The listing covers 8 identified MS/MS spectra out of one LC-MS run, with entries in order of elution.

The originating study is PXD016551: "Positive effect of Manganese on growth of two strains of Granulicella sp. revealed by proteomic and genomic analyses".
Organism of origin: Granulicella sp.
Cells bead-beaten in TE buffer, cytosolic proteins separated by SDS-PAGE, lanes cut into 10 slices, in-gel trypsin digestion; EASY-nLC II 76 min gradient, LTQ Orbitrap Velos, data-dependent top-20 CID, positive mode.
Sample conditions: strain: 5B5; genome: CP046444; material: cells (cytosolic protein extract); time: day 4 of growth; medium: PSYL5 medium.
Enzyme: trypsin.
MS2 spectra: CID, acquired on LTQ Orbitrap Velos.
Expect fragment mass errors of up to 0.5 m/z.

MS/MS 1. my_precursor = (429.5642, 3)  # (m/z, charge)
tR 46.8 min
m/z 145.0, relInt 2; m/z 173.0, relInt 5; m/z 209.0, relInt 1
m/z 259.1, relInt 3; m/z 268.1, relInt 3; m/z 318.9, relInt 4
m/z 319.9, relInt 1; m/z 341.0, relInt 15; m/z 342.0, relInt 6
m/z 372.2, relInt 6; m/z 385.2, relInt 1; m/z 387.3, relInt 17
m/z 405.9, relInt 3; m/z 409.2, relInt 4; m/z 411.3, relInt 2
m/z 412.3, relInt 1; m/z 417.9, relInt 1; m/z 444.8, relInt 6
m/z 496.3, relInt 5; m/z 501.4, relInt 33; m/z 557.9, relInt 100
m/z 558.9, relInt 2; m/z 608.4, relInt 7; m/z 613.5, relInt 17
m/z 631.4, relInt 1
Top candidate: ATILDAHDGFVK
Confidence in the match: 90%
Calculated monoisotopic mass: 1285.6667 Da | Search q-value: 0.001 | Residues whose order the peaks leave open: A6-K12
Matched peaks: 387.3 [y7++]; 444.8 [y8++]; 501.4 [y9++]; 557.9 [y10++]; 608.4 [y11++]; 173.0 [b2+]; 268.1 [b3-H2O+]; 496.3 [b5-H2O+]

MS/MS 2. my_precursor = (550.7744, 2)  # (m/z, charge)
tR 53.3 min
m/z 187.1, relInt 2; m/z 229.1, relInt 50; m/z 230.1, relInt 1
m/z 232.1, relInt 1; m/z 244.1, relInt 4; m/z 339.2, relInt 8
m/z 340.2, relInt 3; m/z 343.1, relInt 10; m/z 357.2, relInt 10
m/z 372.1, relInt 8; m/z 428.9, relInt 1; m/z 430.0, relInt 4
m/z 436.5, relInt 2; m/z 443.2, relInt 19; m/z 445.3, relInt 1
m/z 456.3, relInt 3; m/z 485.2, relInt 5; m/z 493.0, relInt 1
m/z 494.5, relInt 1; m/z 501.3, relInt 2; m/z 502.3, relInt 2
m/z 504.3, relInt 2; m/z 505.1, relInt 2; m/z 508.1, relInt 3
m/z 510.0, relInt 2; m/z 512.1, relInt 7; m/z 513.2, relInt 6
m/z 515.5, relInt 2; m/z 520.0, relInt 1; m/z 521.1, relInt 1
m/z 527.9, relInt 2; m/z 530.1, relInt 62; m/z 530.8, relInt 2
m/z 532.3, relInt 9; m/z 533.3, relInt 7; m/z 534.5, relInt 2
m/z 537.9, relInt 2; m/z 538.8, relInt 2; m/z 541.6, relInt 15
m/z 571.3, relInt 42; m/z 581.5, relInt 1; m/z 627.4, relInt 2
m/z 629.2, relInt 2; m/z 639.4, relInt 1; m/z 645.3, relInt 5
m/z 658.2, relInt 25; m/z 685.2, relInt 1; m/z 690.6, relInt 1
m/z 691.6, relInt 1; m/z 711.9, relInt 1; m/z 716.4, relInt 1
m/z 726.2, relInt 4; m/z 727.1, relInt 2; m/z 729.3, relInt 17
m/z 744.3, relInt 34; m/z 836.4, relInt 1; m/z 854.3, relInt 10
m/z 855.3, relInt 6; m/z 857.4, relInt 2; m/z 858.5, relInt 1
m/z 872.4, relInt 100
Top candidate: GWQASDVQPL
Confidence in the match: 99%
Calculated monoisotopic mass: 1099.5298 Da | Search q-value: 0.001 | Residues whose order the peaks leave open: G1-W2, P9-L10
Matched peaks: 229.1 [y2+]; 357.2 [y3+]; 456.3 [y4+]; 571.3 [y5+]; 658.2 [y6+]; 729.3 [y7+]; 857.4 [y8+]; 244.1 [b2+]; 372.1 [b3+]; 443.2 [b4+]; 530.1 [b5+]; 645.3 [b6+]; 744.3 [b7+]; 872.4 [b8+]; 339.2 [y3-H2O+]; 512.1 [b5-H2O+]; 726.2 [b7-H2O+]; 854.3 [b8-H2O+]; 541.6 [prec-H2O++]; 727.1 [b7-H2O+ iso1]; 858.5 [y8+ iso1]

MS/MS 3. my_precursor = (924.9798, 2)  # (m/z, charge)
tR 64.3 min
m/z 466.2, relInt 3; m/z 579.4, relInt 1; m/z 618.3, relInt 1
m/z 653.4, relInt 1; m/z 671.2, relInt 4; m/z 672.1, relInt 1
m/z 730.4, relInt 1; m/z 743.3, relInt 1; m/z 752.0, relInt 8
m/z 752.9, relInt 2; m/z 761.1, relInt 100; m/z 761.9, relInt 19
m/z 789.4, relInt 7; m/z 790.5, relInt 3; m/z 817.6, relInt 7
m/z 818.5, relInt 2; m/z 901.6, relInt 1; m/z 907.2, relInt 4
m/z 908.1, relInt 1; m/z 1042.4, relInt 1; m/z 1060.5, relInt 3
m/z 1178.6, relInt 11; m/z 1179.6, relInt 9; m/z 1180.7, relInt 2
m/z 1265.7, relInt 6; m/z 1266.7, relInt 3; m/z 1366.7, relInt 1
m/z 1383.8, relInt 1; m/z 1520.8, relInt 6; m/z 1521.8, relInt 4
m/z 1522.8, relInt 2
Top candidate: TNIPGTSPYEPIIGFSR
Confidence in the match: 99%
Calculated monoisotopic mass: 1847.9418 Da | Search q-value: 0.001 | Residues whose order the peaks leave open: T1-N2, P4-T6, P8-E10, P11-I12, G14-R17
Matched peaks: 579.4 [y5+]; 789.4 [y7+]; 1178.6 [y10+]; 1265.7 [y11+]; 1520.8 [y14+]; 761.1 [y14++]; 817.6 [y15++]; 671.2 [b7+]; 1060.5 [b10+]; 1383.8 [b13+]; 752.0 [y14-H2O++]; 653.4 [b7-H2O+]; 1042.4 [b10-H2O+]; 672.1 [b7+ iso1]; 790.5 [y7+ iso1]; 1179.6 [y10+ iso1]; 1266.7 [y11+ iso1]; 1521.8 [y14+ iso1]

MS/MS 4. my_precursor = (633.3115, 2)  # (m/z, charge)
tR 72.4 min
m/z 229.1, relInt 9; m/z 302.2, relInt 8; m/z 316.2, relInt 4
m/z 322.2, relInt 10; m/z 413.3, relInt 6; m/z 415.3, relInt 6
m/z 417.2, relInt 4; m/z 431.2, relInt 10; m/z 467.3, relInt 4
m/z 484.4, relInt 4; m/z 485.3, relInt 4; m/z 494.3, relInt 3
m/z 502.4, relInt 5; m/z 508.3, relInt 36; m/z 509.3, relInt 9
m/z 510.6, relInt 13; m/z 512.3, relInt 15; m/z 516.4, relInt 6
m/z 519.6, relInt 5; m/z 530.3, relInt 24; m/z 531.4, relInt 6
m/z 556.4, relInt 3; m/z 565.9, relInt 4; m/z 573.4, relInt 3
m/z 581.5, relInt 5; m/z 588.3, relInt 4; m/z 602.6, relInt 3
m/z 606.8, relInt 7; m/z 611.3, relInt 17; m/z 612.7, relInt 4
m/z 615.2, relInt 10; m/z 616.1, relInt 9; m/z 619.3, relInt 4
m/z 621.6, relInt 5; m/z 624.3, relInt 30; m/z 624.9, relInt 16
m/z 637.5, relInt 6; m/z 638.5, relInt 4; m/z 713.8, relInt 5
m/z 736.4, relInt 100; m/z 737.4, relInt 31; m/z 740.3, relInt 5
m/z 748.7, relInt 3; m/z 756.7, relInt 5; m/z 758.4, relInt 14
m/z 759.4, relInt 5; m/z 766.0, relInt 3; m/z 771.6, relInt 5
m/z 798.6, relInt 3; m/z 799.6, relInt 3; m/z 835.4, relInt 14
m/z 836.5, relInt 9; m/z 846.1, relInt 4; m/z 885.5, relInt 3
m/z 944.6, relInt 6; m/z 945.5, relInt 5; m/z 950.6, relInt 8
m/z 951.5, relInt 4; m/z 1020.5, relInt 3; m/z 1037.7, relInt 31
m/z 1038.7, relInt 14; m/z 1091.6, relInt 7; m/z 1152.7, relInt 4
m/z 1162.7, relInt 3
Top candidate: LDSDVVEWFR
Confidence in the match: 99%
Calculated monoisotopic mass: 1264.6088 Da | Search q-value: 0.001 | Residues whose order the peaks leave open: none
Matched peaks: 322.2 [y2+]; 508.3 [y3+]; 637.5 [y4+]; 736.4 [y5+]; 835.4 [y6+]; 950.6 [y7+]; 1037.7 [y8+]; 1152.7 [y9+]; 229.1 [b2+]; 316.2 [b3+]; 431.2 [b4+]; 530.3 [b5+]; 758.4 [b7+]; 944.6 [b8+]; 1091.6 [b9+]; 619.3 [y4-H2O+]; 1020.5 [y8-NH3+]; 413.3 [b4-H2O+]; 512.3 [b5-H2O+]; 611.3 [b6-H2O+]; 624.3 [prec-H2O++]; 509.3 [y3+ iso1]; 531.4 [b5+ iso1]; 737.4 [y5+ iso1]; 759.4 [b7+ iso1]; 836.5 [y6+ iso1]; 945.5 [b8+ iso1]; 951.5 [y7+ iso1]; 1038.7 [y8+ iso1]

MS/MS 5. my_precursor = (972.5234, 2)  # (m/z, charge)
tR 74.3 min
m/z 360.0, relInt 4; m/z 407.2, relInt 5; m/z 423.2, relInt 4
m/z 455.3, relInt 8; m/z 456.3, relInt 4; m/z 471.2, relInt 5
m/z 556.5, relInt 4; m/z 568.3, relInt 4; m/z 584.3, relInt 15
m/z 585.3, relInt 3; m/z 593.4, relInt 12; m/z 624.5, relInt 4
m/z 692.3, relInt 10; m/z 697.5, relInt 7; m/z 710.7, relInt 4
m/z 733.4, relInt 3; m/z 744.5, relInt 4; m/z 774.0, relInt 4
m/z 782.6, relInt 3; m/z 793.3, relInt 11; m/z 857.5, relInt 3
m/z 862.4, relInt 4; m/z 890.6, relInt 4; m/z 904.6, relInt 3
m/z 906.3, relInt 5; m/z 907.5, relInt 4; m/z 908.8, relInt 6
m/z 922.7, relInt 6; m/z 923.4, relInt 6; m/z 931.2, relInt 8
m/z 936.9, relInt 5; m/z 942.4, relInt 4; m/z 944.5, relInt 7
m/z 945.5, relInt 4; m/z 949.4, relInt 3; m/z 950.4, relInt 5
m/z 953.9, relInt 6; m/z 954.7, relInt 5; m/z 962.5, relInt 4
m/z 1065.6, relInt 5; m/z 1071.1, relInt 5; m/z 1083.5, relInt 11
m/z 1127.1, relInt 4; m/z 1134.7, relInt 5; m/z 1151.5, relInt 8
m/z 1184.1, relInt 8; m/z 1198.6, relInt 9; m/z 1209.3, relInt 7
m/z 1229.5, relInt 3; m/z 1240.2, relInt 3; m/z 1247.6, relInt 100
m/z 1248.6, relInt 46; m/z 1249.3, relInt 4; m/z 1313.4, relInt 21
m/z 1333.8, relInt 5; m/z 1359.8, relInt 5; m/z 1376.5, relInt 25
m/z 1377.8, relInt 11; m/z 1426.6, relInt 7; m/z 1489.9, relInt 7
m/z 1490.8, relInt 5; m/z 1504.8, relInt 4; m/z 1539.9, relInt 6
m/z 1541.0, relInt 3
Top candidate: LIDILEPTQQTVDALM(ox)K
Confidence in the match: 90%
Calculated monoisotopic mass: 1943.0285 Da | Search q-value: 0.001 | Residues whose order the peaks leave open: L1-I4, P7-Q10, D13-A14, L15-K17
Matched peaks: 407.2 [y3+]; 593.4 [y5+]; 692.3 [y6+]; 793.3 [y7+]; 1247.6 [y11+]; 624.5 [y11++]; 1376.5 [y12+]; 1489.9 [y13+]; 455.3 [b4+]; 568.3 [b5+]; 697.5 [b6+]; 1151.5 [b10+]; 1229.5 [y11-H2O+]; 1134.7 [b10-NH3+]; 1333.8 [b12-H2O+]; 1248.6 [y11+ iso1]; 1490.8 [y13+ iso1]

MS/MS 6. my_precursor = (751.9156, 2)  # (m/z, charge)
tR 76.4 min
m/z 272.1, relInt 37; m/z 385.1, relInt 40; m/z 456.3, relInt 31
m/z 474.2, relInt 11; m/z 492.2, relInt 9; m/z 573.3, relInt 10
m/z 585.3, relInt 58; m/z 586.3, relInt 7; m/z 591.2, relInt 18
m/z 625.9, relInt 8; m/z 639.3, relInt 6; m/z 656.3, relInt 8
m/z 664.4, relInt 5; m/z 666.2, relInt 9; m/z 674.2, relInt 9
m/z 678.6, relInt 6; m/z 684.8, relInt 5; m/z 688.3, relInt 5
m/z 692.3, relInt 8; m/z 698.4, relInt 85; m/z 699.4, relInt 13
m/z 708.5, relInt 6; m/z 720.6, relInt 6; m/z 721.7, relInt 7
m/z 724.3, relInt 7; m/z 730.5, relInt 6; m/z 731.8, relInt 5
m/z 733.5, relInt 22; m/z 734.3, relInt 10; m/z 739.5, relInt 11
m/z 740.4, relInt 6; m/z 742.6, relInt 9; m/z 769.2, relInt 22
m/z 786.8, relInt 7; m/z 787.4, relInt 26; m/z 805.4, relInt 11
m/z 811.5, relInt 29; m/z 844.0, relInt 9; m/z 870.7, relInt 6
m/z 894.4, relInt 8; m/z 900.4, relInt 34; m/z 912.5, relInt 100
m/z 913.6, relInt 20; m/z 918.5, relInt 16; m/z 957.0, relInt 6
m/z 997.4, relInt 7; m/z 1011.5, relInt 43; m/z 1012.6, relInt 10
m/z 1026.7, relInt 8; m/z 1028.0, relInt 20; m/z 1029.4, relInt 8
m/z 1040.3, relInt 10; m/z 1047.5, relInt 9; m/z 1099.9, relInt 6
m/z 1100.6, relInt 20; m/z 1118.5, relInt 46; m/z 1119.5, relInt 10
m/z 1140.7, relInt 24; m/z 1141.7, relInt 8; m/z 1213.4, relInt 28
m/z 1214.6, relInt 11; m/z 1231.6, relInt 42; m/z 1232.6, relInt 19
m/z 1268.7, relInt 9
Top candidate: SFGAEVTIIEALPR
Confidence in the match: 99%
Calculated monoisotopic mass: 1501.8140 Da | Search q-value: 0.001 | Residues whose order the peaks leave open: G3-A4, P13-R14
Matched peaks: 272.1 [y2+]; 385.1 [y3+]; 456.3 [y4+]; 585.3 [y5+]; 698.4 [y6+]; 811.5 [y7+]; 912.5 [y8+]; 1011.5 [y9+]; 1140.7 [y10+]; 1268.7 [y12+]; 708.5 [y13++]; 492.2 [b5+]; 591.2 [b6+]; 692.3 [b7+]; 805.4 [b8+]; 918.5 [b9+]; 1047.5 [b10+]; 1118.5 [b11+]; 1231.6 [b12+]; 625.9 [y12-H2O++]; 474.2 [b5-H2O+]; 573.3 [b6-H2O+]; 787.4 [b8-H2O+]; 900.4 [b9-H2O+]; 1029.4 [b10-H2O+]; 1100.6 [b11-H2O+]; 664.4 [a7+]; 586.3 [y5+ iso1]; 699.4 [y6+ iso1]; 913.6 [y8+ iso1]; 1012.6 [y9+ iso1]; 1119.5 [b11+ iso1]; 1141.7 [y10+ iso1]; 1232.6 [b12+ iso1]

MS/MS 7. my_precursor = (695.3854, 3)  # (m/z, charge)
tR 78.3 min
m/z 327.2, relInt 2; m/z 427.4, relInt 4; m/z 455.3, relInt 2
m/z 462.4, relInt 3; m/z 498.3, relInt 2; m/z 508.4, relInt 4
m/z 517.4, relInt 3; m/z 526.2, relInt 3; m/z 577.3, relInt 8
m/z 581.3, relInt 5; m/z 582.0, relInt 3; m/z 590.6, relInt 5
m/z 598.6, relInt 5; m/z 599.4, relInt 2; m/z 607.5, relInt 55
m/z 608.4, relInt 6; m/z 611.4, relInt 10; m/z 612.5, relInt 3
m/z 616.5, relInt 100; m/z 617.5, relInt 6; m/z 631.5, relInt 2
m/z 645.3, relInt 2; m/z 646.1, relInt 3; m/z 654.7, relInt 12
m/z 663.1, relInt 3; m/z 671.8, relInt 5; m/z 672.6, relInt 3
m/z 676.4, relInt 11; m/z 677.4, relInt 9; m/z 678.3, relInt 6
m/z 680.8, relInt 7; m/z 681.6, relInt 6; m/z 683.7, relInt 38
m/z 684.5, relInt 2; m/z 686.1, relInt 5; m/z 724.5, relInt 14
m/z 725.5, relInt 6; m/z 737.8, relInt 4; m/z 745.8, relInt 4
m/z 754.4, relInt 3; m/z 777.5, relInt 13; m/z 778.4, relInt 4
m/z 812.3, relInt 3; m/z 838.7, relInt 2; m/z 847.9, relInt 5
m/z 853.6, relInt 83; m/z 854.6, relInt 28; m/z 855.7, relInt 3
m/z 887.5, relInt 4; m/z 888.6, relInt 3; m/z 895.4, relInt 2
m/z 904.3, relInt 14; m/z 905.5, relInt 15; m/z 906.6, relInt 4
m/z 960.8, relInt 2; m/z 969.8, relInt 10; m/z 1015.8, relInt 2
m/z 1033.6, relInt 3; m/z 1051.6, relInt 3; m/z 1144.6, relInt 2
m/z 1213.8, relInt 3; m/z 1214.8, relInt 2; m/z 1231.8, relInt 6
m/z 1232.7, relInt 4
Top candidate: RLIDILEPTQQTVDALMK
Confidence in the match: 99%
Calculated monoisotopic mass: 2083.1347 Da | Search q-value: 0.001 | Residues whose order the peaks leave open: R1-D4, P8-T9, A15-L16
Matched peaks: 462.4 [y4+]; 577.3 [y5+]; 676.4 [y6+]; 777.5 [y7+]; 905.5 [y8+]; 1033.6 [y9+]; 1231.8 [y11+]; 616.5 [y11++]; 498.3 [b4+]; 611.4 [b5+]; 724.5 [b6+]; 853.6 [b7+]; 1051.6 [b9+]; 654.7 [b11++]; 904.3 [b16++]; 969.8 [b17++]; 887.5 [y8-H2O+]; 607.5 [y11-H2O++]; 612.5 [b5+ iso1]; 725.5 [b6+ iso1]; 778.4 [y7+ iso1]; 854.6 [b7+ iso1]; 906.6 [y8+ iso1]; 1232.7 [y11+ iso1]

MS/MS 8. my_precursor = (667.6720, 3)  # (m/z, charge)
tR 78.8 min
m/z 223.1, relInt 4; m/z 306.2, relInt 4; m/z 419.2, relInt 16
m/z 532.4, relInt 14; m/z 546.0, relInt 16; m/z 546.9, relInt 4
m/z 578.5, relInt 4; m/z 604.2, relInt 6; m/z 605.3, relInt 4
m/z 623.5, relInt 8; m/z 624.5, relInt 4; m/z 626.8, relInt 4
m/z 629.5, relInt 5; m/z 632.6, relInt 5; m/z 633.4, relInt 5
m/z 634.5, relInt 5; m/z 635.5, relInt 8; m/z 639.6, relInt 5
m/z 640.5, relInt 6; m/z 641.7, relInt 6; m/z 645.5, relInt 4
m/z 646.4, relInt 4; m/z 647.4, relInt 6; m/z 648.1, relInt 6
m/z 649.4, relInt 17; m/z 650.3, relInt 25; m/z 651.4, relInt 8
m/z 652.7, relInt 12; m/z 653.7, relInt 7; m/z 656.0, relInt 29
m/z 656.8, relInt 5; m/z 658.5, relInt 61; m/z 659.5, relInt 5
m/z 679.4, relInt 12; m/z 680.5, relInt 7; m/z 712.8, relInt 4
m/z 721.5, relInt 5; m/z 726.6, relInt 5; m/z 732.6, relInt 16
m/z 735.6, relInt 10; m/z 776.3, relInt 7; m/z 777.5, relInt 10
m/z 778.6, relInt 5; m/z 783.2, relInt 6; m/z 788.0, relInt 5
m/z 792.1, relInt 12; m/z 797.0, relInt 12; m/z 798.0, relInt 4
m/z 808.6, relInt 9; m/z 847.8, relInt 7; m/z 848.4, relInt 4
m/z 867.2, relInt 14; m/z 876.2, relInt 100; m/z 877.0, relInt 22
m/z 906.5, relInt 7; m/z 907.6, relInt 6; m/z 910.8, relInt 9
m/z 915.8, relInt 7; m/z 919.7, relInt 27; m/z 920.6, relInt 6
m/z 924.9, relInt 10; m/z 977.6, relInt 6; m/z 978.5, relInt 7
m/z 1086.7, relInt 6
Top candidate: YSGTEIKLDGEEFLIMR
Confidence in the match: 99%
Calculated monoisotopic mass: 1999.9925 Da | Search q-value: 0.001 | Residues whose order the peaks leave open: G3-T4, I6-E11, M16-R17
Matched peaks: 306.2 [y2+]; 419.2 [y3+]; 532.4 [y4+]; 679.4 [y5+]; 808.6 [y6+]; 732.6 [y12++]; 797.0 [y13++]; 876.2 [y15++]; 919.7 [y16++]; 735.6 [b13++]; 792.1 [b14++]; 867.2 [y15-H2O++]; 910.8 [y16-H2O++]; 633.4 [b6-H2O+]; 223.1 [a2+]; 680.5 [y5+ iso1]